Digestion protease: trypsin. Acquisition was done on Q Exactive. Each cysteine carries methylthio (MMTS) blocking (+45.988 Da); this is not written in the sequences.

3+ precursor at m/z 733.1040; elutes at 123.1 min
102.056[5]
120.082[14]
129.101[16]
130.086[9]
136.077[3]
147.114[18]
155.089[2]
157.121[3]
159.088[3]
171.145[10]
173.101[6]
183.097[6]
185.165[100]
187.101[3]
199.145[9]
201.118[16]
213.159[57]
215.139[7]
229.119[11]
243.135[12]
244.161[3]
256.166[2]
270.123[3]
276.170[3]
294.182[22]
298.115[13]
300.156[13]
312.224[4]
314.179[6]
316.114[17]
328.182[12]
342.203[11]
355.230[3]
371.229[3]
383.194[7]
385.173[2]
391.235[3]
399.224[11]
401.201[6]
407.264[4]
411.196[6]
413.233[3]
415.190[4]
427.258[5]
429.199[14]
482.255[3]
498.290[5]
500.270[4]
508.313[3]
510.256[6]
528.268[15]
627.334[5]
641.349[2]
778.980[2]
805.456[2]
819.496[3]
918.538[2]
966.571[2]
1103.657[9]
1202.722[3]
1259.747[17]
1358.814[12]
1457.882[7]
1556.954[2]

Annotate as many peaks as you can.
102.056 immonium E | 120.082 immonium F | 129.101 y1-H2O | 130.086 y1-NH3 | 147.114 y1 | 185.165 a2 | 199.145 VV internal | 213.159 b2 | 215.139 LT internal | 229.119 DI internal | 243.135 LE internal | 256.166 VVG internal | 276.170 y2-H2O | 294.182 y2 | 300.156 ADI internal | 316.114 EAD internal | 342.203 b3 | 399.224 ADIV internal | 407.264 y3 | 427.258 DIVV internal | 429.199 LEAD internal | 500.270 a5 | 508.313 y4 | 510.256 b5-H2O | 528.268 b5 | 641.349 b6 | 778.980 y15++ | 819.496 y7 | 1103.657 y10 | 1202.722 y11 | 1259.747 y12 | 1358.814 y13 | 1457.882 y14 | 1556.954 y15

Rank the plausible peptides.
VLEADIVVVGVGARPLTTLFK (confidence 0.99)

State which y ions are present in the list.
y1, y2, y3, y4, y7, y10, y11, y12, y13, y14 and y15.